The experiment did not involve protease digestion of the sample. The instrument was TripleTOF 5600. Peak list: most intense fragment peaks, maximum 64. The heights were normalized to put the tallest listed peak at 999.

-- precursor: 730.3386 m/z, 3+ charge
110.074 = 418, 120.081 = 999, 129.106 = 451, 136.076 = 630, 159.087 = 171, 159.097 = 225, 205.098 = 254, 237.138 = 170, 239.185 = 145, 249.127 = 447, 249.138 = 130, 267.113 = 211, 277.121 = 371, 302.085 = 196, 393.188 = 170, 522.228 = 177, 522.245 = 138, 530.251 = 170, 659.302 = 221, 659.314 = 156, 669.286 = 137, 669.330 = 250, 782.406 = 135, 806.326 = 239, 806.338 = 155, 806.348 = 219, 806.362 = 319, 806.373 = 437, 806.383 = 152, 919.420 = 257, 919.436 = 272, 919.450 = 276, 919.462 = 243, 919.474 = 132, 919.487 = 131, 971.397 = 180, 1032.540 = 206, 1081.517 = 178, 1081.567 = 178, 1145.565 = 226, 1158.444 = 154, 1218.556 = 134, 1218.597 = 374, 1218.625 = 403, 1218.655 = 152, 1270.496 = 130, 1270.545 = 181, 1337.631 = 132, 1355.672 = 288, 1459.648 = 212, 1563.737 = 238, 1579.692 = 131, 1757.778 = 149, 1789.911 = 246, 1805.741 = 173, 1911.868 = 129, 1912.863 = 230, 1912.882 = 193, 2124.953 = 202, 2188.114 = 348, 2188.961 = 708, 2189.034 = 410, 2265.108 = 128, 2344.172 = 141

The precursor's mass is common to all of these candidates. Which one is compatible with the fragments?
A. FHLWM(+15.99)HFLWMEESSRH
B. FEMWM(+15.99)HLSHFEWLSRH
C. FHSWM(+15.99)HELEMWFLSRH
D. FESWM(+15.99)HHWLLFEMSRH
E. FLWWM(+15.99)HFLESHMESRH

It is D, FESWM(+15.99)HHWLLFEMSRH. b and y ions that find a matching peak: 0 for A, 2 for B, 2 for C, 11 for D and 1 for E.

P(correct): 0.98
Peaks accounted for:
y(4)+: 530.25
y(5)+: 659.30
y(6)+: 806.36
y(7)+: 919.45
y(8)+: 1032.54
y(9)+: 1218.60
y(10)+: 1355.67
y(14)+: 1912.88
b(2)+: 277.12
b(7)+: 971.40
b(9)+: 1270.55
y(10)-H2O+: 1337.63
y(10)-H2O++: 669.33
a(2)+: 249.13
imm. H: 110.07
imm. F: 120.08